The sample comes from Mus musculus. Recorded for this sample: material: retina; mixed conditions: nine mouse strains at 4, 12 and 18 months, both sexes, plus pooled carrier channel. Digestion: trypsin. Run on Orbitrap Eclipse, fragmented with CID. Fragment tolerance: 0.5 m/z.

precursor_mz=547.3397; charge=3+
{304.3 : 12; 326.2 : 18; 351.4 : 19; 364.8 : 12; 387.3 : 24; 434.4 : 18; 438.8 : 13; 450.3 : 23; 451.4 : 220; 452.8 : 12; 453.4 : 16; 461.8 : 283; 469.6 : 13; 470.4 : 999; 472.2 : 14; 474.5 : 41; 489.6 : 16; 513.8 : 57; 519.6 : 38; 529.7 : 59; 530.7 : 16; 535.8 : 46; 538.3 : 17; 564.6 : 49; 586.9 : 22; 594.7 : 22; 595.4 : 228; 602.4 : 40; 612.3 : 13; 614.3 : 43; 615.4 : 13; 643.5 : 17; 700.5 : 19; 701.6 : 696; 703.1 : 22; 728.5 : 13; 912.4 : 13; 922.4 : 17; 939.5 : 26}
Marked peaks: y5^2 at 470.4, b4 at 701.6, y5-17^2 at 461.8, b8^2 at 595.4, y1 at 451.4, b7^2 at 513.8, y2 at 614.3, b3 at 602.4, y5 at 939.5, y2 iso1 at 615.4
Proposed peptides:
1) (+304.21)-LLAVPNNYK(+304.21) | 0.99
Molecular formula: C64[13C]14H128N14[15N]4O19
Monoisotopic mass: 1638.9954 Da
Intensity explained: 80%
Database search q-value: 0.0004
Taxon: Mus musculus
Specificity: one end was not made by the enzyme
Residues whose order the peaks leave open: L1-A3, P5-N7